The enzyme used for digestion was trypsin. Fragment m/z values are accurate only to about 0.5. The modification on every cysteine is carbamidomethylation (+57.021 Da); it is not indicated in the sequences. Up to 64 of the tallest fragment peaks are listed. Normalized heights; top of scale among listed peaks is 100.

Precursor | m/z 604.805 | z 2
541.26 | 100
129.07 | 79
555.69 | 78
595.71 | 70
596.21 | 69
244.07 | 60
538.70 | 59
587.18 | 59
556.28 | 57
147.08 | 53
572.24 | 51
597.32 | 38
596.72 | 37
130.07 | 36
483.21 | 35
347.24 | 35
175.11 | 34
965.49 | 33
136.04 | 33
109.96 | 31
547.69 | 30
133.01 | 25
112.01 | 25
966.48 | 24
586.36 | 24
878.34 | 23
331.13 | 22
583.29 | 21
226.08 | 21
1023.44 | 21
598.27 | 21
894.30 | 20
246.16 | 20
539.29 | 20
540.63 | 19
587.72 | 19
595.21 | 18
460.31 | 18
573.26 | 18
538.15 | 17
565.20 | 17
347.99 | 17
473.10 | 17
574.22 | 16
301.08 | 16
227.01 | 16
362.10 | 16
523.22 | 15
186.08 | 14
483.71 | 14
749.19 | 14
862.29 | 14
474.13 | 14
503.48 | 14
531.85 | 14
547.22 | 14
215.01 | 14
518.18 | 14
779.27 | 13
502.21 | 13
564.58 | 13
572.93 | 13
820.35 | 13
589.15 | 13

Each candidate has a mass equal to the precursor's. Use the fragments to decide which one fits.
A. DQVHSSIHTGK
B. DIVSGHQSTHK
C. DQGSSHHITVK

C

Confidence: 99%
Fragment annotation:
129.07	y1-H2O
595.71	p-H2O^2
244.07	b2
147.08	y1
597.32	y5
483.21	y9^2
347.24	y3
965.49	y9
109.96	H immonium
966.48	y9 isotope
226.08	b2-H2O
246.16	y2
595.21	b6-NH3
460.31	y4
301.08	b3
749.19	b7
862.29	b8
531.85	b10^2
547.22	y10^2